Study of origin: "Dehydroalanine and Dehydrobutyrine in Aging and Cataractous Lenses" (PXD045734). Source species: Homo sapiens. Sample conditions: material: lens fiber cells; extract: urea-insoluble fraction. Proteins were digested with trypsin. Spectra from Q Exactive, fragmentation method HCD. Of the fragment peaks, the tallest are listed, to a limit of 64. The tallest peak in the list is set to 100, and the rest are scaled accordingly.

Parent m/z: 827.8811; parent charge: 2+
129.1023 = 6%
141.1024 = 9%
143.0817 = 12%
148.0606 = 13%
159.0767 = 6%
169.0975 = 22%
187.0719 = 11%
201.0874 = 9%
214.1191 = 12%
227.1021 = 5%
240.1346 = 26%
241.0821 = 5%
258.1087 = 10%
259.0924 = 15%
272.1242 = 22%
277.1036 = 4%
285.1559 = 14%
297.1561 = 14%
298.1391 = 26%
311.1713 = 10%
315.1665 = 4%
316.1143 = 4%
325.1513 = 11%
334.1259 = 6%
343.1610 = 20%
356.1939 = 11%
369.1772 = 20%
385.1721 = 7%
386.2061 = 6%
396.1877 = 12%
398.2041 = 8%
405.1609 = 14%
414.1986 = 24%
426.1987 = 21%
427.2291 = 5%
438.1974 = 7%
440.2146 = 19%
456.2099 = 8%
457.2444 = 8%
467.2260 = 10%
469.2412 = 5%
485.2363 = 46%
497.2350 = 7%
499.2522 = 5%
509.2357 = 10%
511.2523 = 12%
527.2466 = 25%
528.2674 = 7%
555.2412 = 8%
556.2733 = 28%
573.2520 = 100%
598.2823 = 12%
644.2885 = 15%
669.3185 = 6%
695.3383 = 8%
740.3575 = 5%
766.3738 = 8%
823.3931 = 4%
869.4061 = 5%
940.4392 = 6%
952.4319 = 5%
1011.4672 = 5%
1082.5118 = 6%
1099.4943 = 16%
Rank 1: AAEAAAAPAESAAPAAGEE, near certain
Chemical formula: C68H107N19O29
Calculated mass: 1653.7482 Da
Mass error: -0.3 ppm
Protein match: Brain acid soluble protein 1 (BASP1, P80723)
Location: 122-140
Organism: Homo sapiens
Precursor neutral mass: 1653.748 Da
Annotation: 573.2520 -> y6, 485.2363 -> b6, 556.2733 -> b7, 240.1346 -> int AAP, 298.1391 -> int PAE, 527.2466 -> int PAESAA, 414.1986 -> b5, 169.0975 -> int AP, 272.1242 -> b3, 426.1987 -> int PAAGE, 369.1772 -> int APAE, 343.1610 -> b4, 1099.4943 -> y12, 644.2885 -> y7, 259.0924 -> y2-H2O, 285.1559 -> int AAAA, 405.1609 -> y4, 297.1561 -> int PAAG, 148.0606 -> y1, 143.0817 -> b2, 214.1191 -> int AAA, 396.1877 -> b5-H2O, 187.0719 -> int GE, 325.1513 -> b4-H2O, 258.1087 -> int AGE, 311.1713 -> int AAAP, 467.2260 -> b6-H2O, 141.1024 -> int AP-CO, 201.0874 -> int AE, 456.2099 -> int PAESA, 555.2412 -> y6-H2O, 457.2444 -> a6, 385.1721 -> int PAES, 386.2061 -> a5, 1082.5118 -> b13, 940.4392 -> b11, 159.0767 -> int SA, 334.1259 -> y3, 1011.4672 -> b12, 315.1665 -> a4, 316.1143 -> y3-H2O, 277.1036 -> y2